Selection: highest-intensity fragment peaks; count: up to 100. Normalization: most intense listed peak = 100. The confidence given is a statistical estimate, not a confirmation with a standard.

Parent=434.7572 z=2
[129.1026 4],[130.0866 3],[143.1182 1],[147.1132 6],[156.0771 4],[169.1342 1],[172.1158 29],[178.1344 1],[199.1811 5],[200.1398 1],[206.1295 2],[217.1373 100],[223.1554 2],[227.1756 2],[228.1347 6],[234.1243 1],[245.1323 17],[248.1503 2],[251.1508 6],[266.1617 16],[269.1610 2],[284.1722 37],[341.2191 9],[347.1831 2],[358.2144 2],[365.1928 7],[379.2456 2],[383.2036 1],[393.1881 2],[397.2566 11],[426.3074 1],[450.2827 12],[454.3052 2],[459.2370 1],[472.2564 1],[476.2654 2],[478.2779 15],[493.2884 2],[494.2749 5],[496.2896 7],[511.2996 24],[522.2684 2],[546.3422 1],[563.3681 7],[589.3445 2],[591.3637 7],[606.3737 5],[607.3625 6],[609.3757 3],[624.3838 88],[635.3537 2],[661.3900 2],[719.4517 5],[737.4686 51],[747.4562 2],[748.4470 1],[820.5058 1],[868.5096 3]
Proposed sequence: MLLNLHK
Chance of being right: 65%
Competing matches: MLINLHK (30%)
Leucine and isoleucine cannot be told apart here.
Ion assignments, taking the likeliest candidate: 129.10 (y1-H2O), 130.09 (y1-NH3), 147.11 (y1), 199.18 (int. LL-CO), 200.14 (int. LN-CO), 217.14 (a2), 223.16 (int. LH-CO), 227.18 (int. LL), 228.13 (int. LN), 245.13 (b2), 251.15 (int. LH), 266.16 (y2-H2O), 284.17 (y2), 341.22 (int. LLN), 358.21 (b3), 365.19 (int. NLH), 379.25 (y3-H2O), 397.26 (y3), 454.31 (int. LLNL), 472.26 (b4), 478.28 (int. LNLH), 493.29 (y4-H2O), 494.27 (y4-NH3), 511.30 (y4), 607.36 (y5-NH3), 624.38 (y5), 737.47 (y6), 868.51 (precursor)

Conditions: Organisms in this study: Spodoptera frugiperda and Trichoplusia ni. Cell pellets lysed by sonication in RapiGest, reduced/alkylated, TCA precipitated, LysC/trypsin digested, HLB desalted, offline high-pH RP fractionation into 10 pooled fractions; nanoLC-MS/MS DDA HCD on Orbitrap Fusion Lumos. Sample details: strain: High Five; material: cells; extract: tryptic peptides, high pH reversed-phase prefractionated; method: MaxQuant Andromeda peak list, HCD FTMS. Proteolytic enzyme: trypsin. Fragment m/z values are singly charged equivalents where a charge could be assigned, and as recorded otherwise.